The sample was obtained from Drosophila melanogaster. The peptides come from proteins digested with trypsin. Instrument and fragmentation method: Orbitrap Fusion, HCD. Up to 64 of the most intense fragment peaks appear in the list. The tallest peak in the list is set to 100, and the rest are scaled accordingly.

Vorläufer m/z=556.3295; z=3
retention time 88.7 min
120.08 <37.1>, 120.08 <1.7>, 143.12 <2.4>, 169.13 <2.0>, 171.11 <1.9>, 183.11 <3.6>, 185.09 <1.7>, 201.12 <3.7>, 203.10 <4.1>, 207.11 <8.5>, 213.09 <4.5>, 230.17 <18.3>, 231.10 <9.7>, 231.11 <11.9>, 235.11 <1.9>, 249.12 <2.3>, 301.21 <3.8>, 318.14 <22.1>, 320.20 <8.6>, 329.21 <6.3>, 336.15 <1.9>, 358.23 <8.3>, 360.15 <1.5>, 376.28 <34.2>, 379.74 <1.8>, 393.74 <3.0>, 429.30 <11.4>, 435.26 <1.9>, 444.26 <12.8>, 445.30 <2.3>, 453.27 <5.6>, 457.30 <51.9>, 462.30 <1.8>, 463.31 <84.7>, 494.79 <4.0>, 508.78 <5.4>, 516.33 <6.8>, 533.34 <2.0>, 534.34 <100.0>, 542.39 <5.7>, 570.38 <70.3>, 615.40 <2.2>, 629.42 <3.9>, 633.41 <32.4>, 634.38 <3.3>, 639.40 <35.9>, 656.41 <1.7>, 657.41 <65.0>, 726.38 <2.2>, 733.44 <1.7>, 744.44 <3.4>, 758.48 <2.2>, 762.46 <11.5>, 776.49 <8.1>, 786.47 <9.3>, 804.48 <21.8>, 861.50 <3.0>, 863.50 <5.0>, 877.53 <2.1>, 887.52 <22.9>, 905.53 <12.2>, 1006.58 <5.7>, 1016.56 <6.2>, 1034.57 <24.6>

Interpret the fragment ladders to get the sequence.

Precursor (3+) at m/z 556.3295: neutral mass 1665.967 Da.

Starting from water plus a proton (19.018), the y series reads from the C-terminus:
y1 376.28: +357.26 = K(+229.16)
y2 463.31: +87.03 = S
y3 534.34: +71.03 = A
y4 633.41: +99.07 = V
y5 762.46: +129.05 = E
y6 863.50: +101.04 = T
From the last y ion to the whole peptide (MH+): 803.47 = residues left unassigned

The b series goes from the N-terminus, and its starting value is a proton (1.007):
b1 301.21: +300.20 = A with the terminal +229.16
b2 358.23: +57.02 = G
b3 457.30: +99.07 = V
b4 570.38: +113.08 = L/I
b5 657.41: +87.03 = S
b6 804.48: +147.07 = F
b7 905.53: +101.05 = T
b8 1034.57: +129.04 = E

With a calculated mass of 1665.971 Da, [+229.1629]-AGVISFTEVASK[+229.1629] is the matched peptide. Telling L from I takes more than these masses.

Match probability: 99%
Annotation: 376.28 -> y1; 463.31 -> y2; 534.34 -> y3; 633.41 -> y4; 762.46 -> y5; 863.50 -> y6; 301.21 -> b1; 358.23 -> b2; 457.30 -> b3; 570.38 -> b4; 657.41 -> b5; 804.48 -> b6; 905.53 -> b7; 1034.57 -> b8; 445.30 -> y2-H2O; 516.33 -> y3-H2O; 615.40 -> y4-H2O; 744.44 -> y5-H2O; 639.40 -> b5-H2O; 786.47 -> b6-H2O; 887.52 -> b7-H2O; 1016.56 -> b8-H2O; 429.30 -> a3; 542.39 -> a4; 629.42 -> a5; 776.49 -> a6; 877.53 -> a7; 1006.58 -> a8; 143.12 -> internal-VA-CO; 171.11 -> internal-VA; 183.11 -> internal-IS-H2O; 201.12 -> internal-IS; 203.10 -> internal-TE-CO; 207.11 -> internal-SF-CO; 213.09 -> internal-TE-H2O; 231.10 -> internal-TE; 231.11 -> internal-FT-H2O; 235.11 -> internal-SF; 249.12 -> internal-FT; 318.14 -> internal-SFT-H2O; 336.15 -> internal-SFT; 120.08 -> immonium F; 230.17 -> tag ion